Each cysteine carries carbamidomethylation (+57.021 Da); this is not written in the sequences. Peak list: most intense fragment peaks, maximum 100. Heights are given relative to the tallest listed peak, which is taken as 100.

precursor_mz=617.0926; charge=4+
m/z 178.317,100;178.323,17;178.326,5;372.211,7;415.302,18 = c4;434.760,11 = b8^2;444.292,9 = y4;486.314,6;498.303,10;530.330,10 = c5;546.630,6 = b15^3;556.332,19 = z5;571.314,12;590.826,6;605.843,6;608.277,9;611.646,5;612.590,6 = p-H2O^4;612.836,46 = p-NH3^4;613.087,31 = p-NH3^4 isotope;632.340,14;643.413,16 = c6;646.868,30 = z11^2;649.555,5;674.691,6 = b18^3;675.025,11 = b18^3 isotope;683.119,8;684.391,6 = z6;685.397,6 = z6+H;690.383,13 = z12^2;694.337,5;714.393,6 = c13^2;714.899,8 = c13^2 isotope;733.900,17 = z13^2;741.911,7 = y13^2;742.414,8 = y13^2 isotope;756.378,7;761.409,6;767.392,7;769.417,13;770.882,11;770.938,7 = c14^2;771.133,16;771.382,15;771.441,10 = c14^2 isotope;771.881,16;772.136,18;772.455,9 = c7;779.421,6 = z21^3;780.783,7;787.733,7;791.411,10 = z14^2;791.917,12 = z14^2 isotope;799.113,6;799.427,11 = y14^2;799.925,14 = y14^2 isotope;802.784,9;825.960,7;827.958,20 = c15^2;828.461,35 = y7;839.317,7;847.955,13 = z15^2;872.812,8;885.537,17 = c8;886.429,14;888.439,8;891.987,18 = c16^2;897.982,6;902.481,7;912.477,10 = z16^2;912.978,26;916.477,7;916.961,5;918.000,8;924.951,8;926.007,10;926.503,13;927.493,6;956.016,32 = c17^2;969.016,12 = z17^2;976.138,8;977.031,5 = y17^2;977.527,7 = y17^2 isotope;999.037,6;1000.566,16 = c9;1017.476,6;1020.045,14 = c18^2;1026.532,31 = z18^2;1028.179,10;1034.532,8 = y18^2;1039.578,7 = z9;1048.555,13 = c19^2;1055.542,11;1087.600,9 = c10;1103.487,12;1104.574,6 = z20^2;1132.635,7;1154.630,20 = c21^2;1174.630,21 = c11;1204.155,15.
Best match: IKVGDIEIDSSRPLNQQQGLVR, 99%
Molecular formula: C105H181N33O35 | Calculated mass: 2464.3398 Da | Precursor mass error: +0.6 ppm | Backbone bonds with an ion: 18 of 21 | Measured neutral mass: 2464.341 Da | Order not shown by the fragments: V3-G4, R12-P13, L20-V21

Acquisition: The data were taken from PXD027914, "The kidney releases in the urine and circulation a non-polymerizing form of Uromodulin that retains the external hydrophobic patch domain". Experimental condition: organism: Homo sapiens; method: Orbitrap Fusion Lumos, trypsin digest, EThcD. Digestion enzyme: trypsin. Fragmentation technique: EThcD.